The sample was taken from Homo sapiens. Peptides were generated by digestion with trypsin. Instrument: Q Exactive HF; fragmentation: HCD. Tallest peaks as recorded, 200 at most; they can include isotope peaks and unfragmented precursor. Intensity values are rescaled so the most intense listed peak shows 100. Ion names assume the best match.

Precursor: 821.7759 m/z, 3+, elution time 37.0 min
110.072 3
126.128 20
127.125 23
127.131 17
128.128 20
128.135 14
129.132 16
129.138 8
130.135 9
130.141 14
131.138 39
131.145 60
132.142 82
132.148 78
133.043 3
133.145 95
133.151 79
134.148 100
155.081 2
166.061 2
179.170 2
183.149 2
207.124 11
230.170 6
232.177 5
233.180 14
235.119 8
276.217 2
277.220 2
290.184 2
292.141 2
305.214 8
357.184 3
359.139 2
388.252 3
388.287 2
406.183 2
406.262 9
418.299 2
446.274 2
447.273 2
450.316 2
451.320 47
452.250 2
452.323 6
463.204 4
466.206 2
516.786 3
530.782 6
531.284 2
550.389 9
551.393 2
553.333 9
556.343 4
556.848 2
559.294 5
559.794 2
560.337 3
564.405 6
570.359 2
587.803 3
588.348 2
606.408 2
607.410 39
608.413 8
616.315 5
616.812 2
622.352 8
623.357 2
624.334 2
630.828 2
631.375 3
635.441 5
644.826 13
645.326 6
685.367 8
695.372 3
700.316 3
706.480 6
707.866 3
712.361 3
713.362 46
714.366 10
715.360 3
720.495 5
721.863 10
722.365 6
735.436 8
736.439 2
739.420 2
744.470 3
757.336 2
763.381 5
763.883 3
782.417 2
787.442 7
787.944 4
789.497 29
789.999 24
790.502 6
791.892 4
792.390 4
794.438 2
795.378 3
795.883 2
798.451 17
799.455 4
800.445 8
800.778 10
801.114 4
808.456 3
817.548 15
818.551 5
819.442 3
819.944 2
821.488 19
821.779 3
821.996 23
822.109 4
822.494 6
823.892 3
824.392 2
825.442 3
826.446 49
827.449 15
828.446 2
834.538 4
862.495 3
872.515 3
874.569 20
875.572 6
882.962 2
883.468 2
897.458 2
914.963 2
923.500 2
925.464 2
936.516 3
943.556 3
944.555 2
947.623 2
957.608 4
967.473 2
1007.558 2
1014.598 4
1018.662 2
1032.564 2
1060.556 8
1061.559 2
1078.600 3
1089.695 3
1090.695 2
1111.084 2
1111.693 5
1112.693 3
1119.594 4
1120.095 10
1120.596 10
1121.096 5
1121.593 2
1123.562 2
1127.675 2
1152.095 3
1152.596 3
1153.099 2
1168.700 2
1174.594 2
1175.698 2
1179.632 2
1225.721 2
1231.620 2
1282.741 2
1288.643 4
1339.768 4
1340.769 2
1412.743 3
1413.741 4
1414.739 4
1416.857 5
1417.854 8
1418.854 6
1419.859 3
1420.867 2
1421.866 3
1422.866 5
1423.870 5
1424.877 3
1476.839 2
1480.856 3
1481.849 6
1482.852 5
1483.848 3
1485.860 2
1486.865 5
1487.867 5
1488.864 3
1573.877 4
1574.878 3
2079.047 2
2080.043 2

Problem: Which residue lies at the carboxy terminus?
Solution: It is lysine (K).

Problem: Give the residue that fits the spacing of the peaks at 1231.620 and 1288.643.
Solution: They sit 57.023 apart, and that matches glycine (G) (residue mass 57.021).

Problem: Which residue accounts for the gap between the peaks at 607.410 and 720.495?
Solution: That is a gap of 113.085, so it matches leucine or isoleucine (L/I) (residue mass 113.084).

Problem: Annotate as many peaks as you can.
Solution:
immonium H	110.072
reporter	126.128
reporter	127.125
reporter	127.131
reporter	128.128
reporter	128.135
reporter	129.132
reporter	129.138
reporter	130.135
reporter	130.141
reporter	131.138
reporter	131.145
reporter	132.142
reporter	132.148
immonium C(cam)	133.043
reporter	133.145
reporter	133.151
reporter	134.148
int(GP)	155.081
int(PH-CO)	207.124
int(PH)	235.119
int(PHG)	292.141
cleaved tag	305.214
int(GPGM[Oxidation])	359.139
int(PHGGG)	406.183
b1	406.262
y1	451.320
y1 iso1	452.323
int(PHGGGG)	463.204
b6(2+)	530.782
b6(2+) iso1	531.284
y2	550.389
y2 iso1	551.393
b2	553.333
y9-CH4SO(2+)	556.343
y9-CH4SO(2+) iso1	556.848
b7(2+)	559.294
b7(2+) iso1	559.794
b8(2+)	587.803
y9(2+)	588.348
y3	607.410
y3 iso1	608.413
b9(2+)	616.315
b9(2+) iso1	616.812
b10(2+)	644.826
b10(2+) iso1	645.326
a3	685.367
b3	713.362
b3 iso1	714.366
y4	720.495
b12(2+)	721.863
b12(2+) iso1	722.365
y15-CH4SO(2+)	787.442
y15-CH4SO(2+) iso1	787.944
b13(2+)	795.378
b13(2+) iso1	795.883
a4	798.451
a4 iso1	799.455
precursor-CH4SO(3+)	800.445
precursor-CH4SO(3+) iso1	800.778
precursor-CH4SO(3+) iso2	801.114
y5	817.548
y5 iso1	818.551
y15(2+)	819.442
y15(2+) iso1	819.944
precursor(3+)	821.779
precursor(3+) iso1	822.109
b14(2+)	823.892
b14(2+) iso1	824.392
b4	826.446
b4 iso1	827.449
b4 iso2	828.446
y6	874.569
y6 iso1	875.572
b5	923.500
y7-CH4SO	957.608
a6	1032.564
b6	1060.556
b6 iso1	1061.559
y10-CH4SO	1168.700
b8	1174.594
y11-CH4SO	1225.721
b9	1231.620
y12-CH4SO	1282.741
b10	1288.643
y13-CH4SO	1339.768
y13-CH4SO iso1	1340.769
y15-CH4SO	1573.877
y15-CH4SO iso1	1574.878

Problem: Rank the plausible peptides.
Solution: [TMTpro]-TFC[Carbamidomethyl]IPHGGGGPGM[Oxidation]GPIGVK[TMTpro] - secure, 99%

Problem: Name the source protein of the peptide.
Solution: Glycine dehydrogenase (decarboxylating), mitochondrial (GLDC, P23378), residues 755 to 773.